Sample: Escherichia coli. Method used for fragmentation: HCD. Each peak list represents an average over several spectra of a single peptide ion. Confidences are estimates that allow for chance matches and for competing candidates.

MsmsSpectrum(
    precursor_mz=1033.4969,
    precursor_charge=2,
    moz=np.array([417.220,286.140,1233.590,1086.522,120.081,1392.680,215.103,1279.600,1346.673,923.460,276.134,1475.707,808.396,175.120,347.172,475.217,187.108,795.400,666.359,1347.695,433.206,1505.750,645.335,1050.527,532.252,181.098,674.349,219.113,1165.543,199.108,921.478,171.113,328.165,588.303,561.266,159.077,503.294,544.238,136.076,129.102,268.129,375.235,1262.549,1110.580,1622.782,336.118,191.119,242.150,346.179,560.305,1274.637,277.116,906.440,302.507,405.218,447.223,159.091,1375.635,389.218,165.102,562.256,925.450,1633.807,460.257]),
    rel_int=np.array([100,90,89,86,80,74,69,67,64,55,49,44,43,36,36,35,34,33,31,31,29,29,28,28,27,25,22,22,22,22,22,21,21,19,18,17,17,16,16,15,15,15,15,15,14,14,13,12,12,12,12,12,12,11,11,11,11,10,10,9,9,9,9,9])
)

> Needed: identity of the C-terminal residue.
The residue is arginine (R).

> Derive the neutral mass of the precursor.
2064.979 Da, from (m/z − 1.00728) × 2.

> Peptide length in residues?
It contains 17 residues.

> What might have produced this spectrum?
1) SASPTFELFYQEYQSLR | firm, 99%

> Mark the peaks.
120.08 -> imm F, 136.08 -> imm Y, 159.08 -> b2, 175.12 -> y1, 268.13 -> int. SPT-H2O, 286.14 -> int. SPT, 328.17 -> int. PTF-H2O, 346.18 -> int. PTF, 375.24 -> y3, 433.21 -> int. SPTF, 475.22 -> int. PTFE, 503.29 -> y4, 588.30 -> int. PTFEL, 666.36 -> y5, 795.40 -> y6, 906.44 -> y7-NH3, 923.46 -> y7, 1086.52 -> y8, 1233.59 -> y9, 1346.67 -> y10, 1347.70 -> y10 M+1, 1475.71 -> y11, 1622.78 -> y12

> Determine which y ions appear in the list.
y1, y3, y4, y5, y6, y7, y8, y9, y10, y11 and y12.

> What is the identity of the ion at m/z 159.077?
At m/z 159.077 the ion is b2, which denotes the first 2 residues (SA), charge 1+.